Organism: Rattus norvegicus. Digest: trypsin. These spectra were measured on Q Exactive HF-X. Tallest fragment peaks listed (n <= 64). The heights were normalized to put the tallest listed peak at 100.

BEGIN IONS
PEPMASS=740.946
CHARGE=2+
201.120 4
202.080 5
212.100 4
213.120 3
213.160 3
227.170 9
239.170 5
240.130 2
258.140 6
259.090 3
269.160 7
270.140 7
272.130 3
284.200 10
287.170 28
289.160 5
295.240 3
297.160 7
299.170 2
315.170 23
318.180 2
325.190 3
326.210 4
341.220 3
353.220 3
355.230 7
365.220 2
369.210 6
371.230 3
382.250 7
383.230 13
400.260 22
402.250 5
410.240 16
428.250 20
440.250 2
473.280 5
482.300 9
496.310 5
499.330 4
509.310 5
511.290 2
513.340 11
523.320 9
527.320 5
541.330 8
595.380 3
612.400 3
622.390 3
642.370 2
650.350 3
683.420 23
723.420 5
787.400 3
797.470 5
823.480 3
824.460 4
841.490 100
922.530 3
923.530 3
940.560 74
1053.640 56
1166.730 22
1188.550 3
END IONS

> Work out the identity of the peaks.
841.490 [y8]; 940.560 [y9]; 1053.640 [y10]; 287.170 [a4]; 683.420 [y6]; 315.170 [b4]; 1166.730 [y11]; 428.250 [b5]; 410.240 [b5-H2O]; 513.340 [a6]; 523.320 [b6-H2O]; 541.330 [b6]; 297.160 [b4-H2O]; 369.210 [int TGPL]; 723.420 [y7-NH3]; 202.080 [b3]; 473.280 [y4]; 402.250 [y3]; 527.320 [y10 2+]; 509.310 [int PLALN]; 289.160 [y2]; 824.460 [y8-NH3]; 622.390 [b7-H2O]; 923.530 [y9-NH3]; 371.230 [int SGLL]; 213.160 [int LV]; 272.130 [y2-NH3]; 922.530 [y9-H2O]; 823.480 [y8-H2O]; 299.170 [int ALN]

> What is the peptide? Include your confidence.
GSGLLLVTGPLALNR (0.99)

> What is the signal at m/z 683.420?
The signal at m/z 683.420 is annotated y6: the last 6 residues (PLALNR), charge 1+.